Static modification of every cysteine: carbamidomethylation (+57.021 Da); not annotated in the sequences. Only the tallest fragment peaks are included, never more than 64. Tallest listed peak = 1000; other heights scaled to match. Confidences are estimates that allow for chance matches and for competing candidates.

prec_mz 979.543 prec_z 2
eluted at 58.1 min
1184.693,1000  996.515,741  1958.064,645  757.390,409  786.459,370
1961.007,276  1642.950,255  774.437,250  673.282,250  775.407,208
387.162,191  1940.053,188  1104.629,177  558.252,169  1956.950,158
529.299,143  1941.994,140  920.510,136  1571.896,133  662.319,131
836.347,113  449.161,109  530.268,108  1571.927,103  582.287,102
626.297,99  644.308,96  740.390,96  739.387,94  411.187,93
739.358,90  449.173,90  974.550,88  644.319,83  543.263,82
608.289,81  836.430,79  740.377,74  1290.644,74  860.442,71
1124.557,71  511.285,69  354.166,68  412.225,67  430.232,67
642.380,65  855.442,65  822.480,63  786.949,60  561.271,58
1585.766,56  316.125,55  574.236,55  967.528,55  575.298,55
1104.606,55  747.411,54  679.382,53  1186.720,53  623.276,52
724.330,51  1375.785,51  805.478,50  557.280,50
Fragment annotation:
* 805.478 = y7
* 920.510 = y8
* 1104.629 = y10
* 1375.785 = y13
* 1571.896 = y15
* 786.459 = y15^2+
* 1642.950 = y16
* 316.125 = b3
* 387.162 = b4
* 623.276 = b7-NH3
* 724.330 = b8-NH3
* 836.430 = b9-H2O
* 1958.064 = precursor
Best hit: SNNAPVGTIAIDSIFTPIK, probability 0.90
Modified residues: none; Formula: C88H144N22O28; Calculated mass: 1957.0520 Da; Backbone bonds with an ion: 6 of 18; From protein: DNA-directed RNA polymerase subunit alpha (rpoA, A0A3M7LGB1); Protein positions: 160-178; Stretches of unproven order: S1-N3, P5-V6, G7-I9, A10-I11, S13-K19
Likely interfering peptide: GMATSITIPISIPSTLTGAK, charge 2, m/z 980.05; its peaks: b6 561.271, b7 662.319, y8 774.437, b8 775.407, y10 974.550, y12 1184.693

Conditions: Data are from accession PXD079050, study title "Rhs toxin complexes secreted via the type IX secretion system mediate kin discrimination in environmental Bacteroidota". Species sampled: Chryseobacterium nematophagum. Recorded for this sample: material: culture supernatant (secreted proteins); genotype: wild type; time: overnight culture; extract: TCA precipitation. Peptides were generated by digestion with trypsin. The spectra were recorded on timsTOF HT.